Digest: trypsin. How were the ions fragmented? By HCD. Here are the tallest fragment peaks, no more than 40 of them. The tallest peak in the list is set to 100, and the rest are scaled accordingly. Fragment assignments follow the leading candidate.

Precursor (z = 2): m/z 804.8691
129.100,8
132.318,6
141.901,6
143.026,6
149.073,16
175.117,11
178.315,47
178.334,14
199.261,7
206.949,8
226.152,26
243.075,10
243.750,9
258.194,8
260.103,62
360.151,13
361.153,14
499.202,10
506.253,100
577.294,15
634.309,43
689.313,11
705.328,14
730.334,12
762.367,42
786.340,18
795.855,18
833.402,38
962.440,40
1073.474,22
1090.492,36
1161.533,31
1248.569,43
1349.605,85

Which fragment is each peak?
m/z 506.253: y4
m/z 577.294: y5 +A
m/z 634.309: y6 +G
m/z 762.367: y8 +GA
m/z 833.402: y9 +A
m/z 962.440: y10 +E
m/z 1090.492: y11 +Q
m/z 1161.533: y12 +A
m/z 1248.569: y13 +S
m/z 1349.605: y14 +T
m/z 260.103: b2 +MQ
m/z 361.153: b3 +T
m/z 129.100: y1-H2O
m/z 1073.474: y11-NH3
m/z 730.334: y15-H2O++
m/z 243.075: b2-NH3
m/z 795.855: precursor-H2O++
m/z 360.151: int PFD

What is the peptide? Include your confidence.
1. MQTSAQEAGAGAPFDK | 99%

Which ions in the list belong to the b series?
b2 and b3.

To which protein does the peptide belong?
CnHHK4 protein (AAT19DRAFT_11443, A0A2S9ZWT2, Rhodotorula toruloides), residues 319 to 334 (other genes whose proteins hold it: 1).